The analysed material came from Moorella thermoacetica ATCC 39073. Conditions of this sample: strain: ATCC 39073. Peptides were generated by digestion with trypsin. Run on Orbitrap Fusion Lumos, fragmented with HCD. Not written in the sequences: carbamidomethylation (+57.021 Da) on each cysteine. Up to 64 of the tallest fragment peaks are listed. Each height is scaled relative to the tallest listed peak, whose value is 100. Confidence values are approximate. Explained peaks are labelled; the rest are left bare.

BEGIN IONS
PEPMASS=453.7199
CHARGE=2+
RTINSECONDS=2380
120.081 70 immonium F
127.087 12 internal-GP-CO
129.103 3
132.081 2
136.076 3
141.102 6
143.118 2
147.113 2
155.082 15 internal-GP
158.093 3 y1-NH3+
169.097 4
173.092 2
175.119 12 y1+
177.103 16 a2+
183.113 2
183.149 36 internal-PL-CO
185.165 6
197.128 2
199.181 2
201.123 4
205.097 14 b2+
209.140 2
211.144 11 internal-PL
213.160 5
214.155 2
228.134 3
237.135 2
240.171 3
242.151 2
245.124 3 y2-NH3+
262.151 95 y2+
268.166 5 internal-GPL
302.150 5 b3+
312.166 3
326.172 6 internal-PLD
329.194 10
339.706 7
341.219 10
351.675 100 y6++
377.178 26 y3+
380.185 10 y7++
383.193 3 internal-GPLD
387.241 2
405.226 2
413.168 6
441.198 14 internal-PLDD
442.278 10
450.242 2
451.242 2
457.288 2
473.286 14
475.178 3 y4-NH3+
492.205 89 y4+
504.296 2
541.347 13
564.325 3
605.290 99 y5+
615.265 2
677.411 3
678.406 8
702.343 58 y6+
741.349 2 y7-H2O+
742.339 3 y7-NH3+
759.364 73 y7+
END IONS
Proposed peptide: FGPLDDSR 99%
Calculated mass: 905.4243 Da
Explained intensity: 83%
Cleavages seen: 7 of 7
Precursor neutral mass: 905.425 Da